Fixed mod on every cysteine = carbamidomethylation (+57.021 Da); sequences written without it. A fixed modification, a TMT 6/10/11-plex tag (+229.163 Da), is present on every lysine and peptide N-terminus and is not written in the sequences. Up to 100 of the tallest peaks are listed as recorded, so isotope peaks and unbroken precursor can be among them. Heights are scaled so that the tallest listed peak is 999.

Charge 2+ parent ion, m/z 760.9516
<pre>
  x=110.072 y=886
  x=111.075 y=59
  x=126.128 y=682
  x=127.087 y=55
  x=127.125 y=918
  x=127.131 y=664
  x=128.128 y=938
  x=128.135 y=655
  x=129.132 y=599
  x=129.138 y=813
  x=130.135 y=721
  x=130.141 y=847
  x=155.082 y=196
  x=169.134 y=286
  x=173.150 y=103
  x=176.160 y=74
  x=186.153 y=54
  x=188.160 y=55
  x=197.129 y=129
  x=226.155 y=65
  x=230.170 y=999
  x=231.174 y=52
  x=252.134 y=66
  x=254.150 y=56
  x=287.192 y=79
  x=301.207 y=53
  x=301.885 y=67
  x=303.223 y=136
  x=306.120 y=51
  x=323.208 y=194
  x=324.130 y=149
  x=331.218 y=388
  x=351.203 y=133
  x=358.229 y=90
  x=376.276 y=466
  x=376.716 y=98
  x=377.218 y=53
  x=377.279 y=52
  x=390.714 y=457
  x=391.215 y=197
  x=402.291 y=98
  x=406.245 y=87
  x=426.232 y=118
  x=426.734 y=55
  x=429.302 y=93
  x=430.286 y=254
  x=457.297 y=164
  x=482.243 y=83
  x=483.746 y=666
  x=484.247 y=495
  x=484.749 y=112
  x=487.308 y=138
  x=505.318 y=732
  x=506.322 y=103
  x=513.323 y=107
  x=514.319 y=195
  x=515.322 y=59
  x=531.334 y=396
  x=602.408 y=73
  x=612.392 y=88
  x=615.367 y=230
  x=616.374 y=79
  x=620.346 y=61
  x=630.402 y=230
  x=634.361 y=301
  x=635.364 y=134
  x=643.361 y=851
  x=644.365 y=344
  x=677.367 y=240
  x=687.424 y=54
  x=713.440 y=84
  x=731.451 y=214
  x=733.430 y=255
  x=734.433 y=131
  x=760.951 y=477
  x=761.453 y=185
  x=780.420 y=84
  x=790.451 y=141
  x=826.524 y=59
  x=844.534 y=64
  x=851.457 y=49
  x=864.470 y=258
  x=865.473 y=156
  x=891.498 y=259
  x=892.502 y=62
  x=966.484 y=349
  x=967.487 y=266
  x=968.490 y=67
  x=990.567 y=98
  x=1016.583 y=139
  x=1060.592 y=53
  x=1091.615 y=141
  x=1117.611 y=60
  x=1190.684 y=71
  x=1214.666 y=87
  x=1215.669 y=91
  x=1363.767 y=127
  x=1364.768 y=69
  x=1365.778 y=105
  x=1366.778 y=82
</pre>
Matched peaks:
m/z 376.276: y1 +K
m/z 505.318: y2 +E
m/z 620.346: y3 +D
m/z 677.367: y4 +G
m/z 790.451: y5 +L
m/z 891.498: y6 +T
m/z 990.567: y7 +V
m/z 1091.615: y8 +T
m/z 1190.684: y9 +V
m/z 331.218: b1 +T
m/z 430.286: b2 +V
m/z 531.334: b3 +T
m/z 630.402: b4 +V
m/z 731.451: b5 +T
m/z 844.534: b6 +L
m/z 1016.583: b8 +GD
m/z 487.308: y2-H2O
m/z 513.323: b3-H2O
m/z 612.392: b4-H2O
m/z 713.440: b5-H2O
m/z 826.524: b6-H2O
m/z 303.223: a1
m/z 402.291: a2
m/z 602.408: a4
m/z 760.951: precursor²⁺
m/z 230.170: whole tag
m/z 126.128: reporter ion
m/z 127.125: reporter ion
m/z 127.131: reporter ion
m/z 128.128: reporter ion
m/z 128.135: reporter ion
m/z 129.132: reporter ion
m/z 129.138: reporter ion
m/z 130.135: reporter ion
m/z 130.141: reporter ion
m/z 231.174: whole tag 13C
m/z 377.279: y1 13C
m/z 506.322: y2 13C
m/z 761.453: precursor²⁺ 13C
m/z 892.502: y6 13C
Proposed peptides:
1. TVTVTLGDEK: high, 99%
PTMs: only the fixed ones
Error: +1.5 ppm
Explained intensity: 57%
Backbone bonds with an ion: 9 of 9
From protein: Ryanodine receptor 2 (Ryr2, E9Q401)
Position in protein: 1464-1473
Species: Mus musculus
Stretches of unproven order: none
Further peaks fit a co-eluting peptide: AGVGEHADVPGPVMVEEK, charge 3, m/z 760.41; its peaks: b2 358.229, b3 457.297, b4 514.319, y3 634.361, b5 643.361, y4 733.430, b6 780.420, b7 851.457, y5 864.470, b8 966.484, y7 1060.592, y8 1117.611, y9 1214.666

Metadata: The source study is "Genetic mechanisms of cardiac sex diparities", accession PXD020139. Biological source: Mus musculus. The sample: material: heart; mixed conditions: sexes and strains or genotypes in one TMT set; fraction: 3. Protein digestion was performed with trypsin. The instrument was Q Exactive HF, and the fragmentation method was HCD.